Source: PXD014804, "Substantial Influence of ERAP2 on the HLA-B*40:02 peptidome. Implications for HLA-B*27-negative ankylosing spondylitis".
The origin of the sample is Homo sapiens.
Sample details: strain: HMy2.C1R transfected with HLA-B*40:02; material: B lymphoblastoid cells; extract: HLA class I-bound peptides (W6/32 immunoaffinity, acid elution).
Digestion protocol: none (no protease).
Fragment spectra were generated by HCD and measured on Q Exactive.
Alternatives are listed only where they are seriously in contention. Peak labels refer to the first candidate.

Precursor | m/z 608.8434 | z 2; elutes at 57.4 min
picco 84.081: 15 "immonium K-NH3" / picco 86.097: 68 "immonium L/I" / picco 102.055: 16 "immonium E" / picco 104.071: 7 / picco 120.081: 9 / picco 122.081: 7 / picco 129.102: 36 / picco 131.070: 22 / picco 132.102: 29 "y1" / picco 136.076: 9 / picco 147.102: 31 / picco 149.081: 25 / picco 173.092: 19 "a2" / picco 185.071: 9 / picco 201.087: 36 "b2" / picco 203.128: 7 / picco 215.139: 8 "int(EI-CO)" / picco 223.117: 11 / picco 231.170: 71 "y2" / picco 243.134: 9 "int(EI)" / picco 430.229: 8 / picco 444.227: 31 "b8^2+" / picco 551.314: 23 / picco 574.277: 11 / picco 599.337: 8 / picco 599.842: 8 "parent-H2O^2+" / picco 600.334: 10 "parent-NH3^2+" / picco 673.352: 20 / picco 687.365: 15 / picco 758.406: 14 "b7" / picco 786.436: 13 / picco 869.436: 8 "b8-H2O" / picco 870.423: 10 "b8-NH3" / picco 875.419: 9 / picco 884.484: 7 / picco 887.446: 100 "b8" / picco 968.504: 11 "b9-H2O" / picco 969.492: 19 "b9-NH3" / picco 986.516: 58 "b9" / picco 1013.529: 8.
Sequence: AEIKTTNEVVL, high
Elemental formula: C53H93N13O19 | Monoisotopic mass: 1215.6711 Da | Bonds covered: 5 of 10 | From protein: Echinoderm microtubule-associated protein-like 4 (EML4, Q9HC35) | Organism: Homo sapiens | Measured neutral mass: 1215.672 Da